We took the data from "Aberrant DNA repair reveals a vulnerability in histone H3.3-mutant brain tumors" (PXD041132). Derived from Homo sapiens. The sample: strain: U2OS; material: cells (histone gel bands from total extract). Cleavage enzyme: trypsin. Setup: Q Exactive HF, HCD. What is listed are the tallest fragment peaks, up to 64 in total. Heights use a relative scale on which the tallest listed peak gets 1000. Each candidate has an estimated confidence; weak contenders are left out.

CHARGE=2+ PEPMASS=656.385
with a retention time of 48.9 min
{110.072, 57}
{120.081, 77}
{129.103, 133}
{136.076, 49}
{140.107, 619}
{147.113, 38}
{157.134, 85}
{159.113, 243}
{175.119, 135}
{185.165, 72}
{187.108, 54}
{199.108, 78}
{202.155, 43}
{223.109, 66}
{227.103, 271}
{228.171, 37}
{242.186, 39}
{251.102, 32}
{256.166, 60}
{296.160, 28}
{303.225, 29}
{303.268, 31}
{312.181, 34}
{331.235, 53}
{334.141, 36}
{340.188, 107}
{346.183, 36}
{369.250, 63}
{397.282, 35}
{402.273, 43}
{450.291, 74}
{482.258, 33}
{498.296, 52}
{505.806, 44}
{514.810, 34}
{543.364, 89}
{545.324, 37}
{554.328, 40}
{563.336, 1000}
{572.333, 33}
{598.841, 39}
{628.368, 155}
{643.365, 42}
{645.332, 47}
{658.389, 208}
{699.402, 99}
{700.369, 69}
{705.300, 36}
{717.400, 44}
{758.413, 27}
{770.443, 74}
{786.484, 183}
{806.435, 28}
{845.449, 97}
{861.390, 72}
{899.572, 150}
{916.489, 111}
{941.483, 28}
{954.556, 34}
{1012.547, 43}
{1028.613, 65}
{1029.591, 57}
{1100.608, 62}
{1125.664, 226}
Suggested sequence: SVPELKDALK[+56.0262]R (confidence 80%) or none of these (confidence 20%)
Ions assigned:
159.113  a2+
175.119  y1+
187.108  b2+
199.108  PE-CO internal
227.103  PE internal
242.186  LK internal
256.166  a3+
340.188  PEL internal
369.250  ALK[+56.0262] internal
450.291  y7++
505.806  y8-H2O++
514.810  y8++
543.364  y4+
554.328  y9-H2O++
563.336  y9++
658.389  y5+
786.484  y6+
899.572  y7+
1028.613  y8+
1125.664  y9+